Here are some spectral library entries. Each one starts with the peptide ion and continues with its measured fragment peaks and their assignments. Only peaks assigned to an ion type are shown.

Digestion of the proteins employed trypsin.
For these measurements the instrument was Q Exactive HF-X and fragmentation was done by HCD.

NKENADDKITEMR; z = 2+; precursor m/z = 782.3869
175.121:119 [y1] 225.138:84 [b2-18] 226.122:386 [b2-17] 243.149:262 [b2] 306.163:425 [y2]
354.182:111 [b3-18] 355.164:86 [b3-17] 372.193:257 [b3] 435.206:90 [y3] 486.239:54 [b4]
536.259:224 [y4] 596.798:114 [y10^2+] 649.342:141 [y5] 652.310:113 [y11-18^2+] 661.313:308 [y11^2+]
672.310:98 [b6] 716.345:49 [y12-18^2+] 725.366:187 [y12^2+] 773.380:147 [p-18^2+] 773.874:999 [p-17^2+]
777.437:274 [y6] 787.338:111 [b7] 892.461:226 [y7] 1007.489:215 [y8] 1028.498:56 [b9]
1078.529:144 [y9] 1192.572:443 [y10] 1321.619:406 [y11]
Confidence: 99%